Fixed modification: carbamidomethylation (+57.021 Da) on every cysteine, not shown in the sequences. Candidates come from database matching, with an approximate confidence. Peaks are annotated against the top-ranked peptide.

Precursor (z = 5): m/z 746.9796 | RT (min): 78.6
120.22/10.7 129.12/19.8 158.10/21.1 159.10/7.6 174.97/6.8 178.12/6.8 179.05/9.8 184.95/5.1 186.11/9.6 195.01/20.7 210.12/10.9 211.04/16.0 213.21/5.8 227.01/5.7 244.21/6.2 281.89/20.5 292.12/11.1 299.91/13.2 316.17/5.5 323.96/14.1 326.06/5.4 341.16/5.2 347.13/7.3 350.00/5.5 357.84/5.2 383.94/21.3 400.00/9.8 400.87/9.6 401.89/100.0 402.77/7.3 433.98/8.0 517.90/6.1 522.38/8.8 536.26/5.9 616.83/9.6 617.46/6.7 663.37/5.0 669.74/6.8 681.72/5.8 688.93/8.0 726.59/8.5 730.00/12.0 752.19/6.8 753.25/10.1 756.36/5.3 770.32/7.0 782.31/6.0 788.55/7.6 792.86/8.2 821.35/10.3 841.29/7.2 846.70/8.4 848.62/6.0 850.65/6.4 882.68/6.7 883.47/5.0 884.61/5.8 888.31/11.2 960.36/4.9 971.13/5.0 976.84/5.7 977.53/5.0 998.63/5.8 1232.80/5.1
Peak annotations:
174.97,y(1)
213.21,y(3)++
522.38,y(4)
770.32,y(6)
998.63,y(8)
1232.80,y(10)
616.83,y(10)++
186.11,b(2)
316.17,b(3)-NH3
158.10,a(2) or y(1)-NH3
120.22,Imm-F
Ranking:
#1 NAFDDLKSLEELNLSHNNLMSLPHDLFTPLHR: 90%
Modifications: none; Mass error: +1.1 ppm; Intensity explained: 15%; Cleavages seen: 7 of 31; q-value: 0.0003

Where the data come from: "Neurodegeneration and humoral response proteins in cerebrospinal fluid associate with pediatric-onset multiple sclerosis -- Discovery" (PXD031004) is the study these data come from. Species of origin: Homo sapiens. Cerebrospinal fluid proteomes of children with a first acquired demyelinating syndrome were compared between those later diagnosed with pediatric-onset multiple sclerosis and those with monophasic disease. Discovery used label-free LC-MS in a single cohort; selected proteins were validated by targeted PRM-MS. Experimental condition: material: cerebrospinal fluid; time: first demyelinating attack. The sample was digested using trypsin. These spectra were measured on Orbitrap Fusion. MS2 resolution: low (0.5 m/z tolerance).